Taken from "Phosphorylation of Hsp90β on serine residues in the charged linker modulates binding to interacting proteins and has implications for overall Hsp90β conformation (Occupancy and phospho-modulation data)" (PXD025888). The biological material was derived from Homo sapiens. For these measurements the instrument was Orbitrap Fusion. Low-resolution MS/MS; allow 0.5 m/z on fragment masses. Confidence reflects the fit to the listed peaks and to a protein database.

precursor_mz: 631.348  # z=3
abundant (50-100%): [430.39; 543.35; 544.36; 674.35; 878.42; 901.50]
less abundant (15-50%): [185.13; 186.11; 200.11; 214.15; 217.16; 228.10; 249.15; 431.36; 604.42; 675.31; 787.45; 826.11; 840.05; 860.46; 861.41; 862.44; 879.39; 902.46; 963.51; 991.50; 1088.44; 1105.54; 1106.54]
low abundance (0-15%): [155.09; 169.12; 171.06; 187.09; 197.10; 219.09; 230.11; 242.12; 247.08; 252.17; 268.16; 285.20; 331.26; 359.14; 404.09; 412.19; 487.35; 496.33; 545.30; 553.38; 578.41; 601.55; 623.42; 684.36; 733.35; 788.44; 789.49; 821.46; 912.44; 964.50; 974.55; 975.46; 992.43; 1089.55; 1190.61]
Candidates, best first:
* QISR[Label:13C(6)15N(4)]PSAAGINLMIGSTR[Label:13C(6)15N(4)], 0.99
Modified residues: a heavy SILAC label on R4 and a heavy SILAC label on R18 | Elemental formula: C66[13C]12H138N18[15N]8O25S | Theoretical neutral mass: 1891.0213 Da | Share of listed intensity explained: 56% | Cleavages seen: 9 of 17 | Species: Homo sapiens | Neutral mass: 1891.022 Da | Order not shown by the fragments: Q1-I2, S3-A8, G15-T17
Peak identities: {"430.39": "y4", "543.35": "y5", "674.35": "y6", "878.42": "b9", "901.50": "y8", "787.45": "y7", "879.39": "b9 isotope", "185.13": "y1", "1105.54": "b11", "826.11": "y16^2+", "431.36": "y4 isotope", "991.50": "b10", "860.46": "b9-18", "902.46": "y8 isotope", "214.15": "a2", "1106.54": "b11 isotope", "412.19": "y4-18", "992.43": "b10 isotope", "487.35": "b10-18^2+", "496.33": "b10^2+", "242.12": "b2", "553.38": "b11^2+", "788.44": "y7 isotope", "733.35": "b7-17", "821.46": "b8", "268.16": "y2-18"}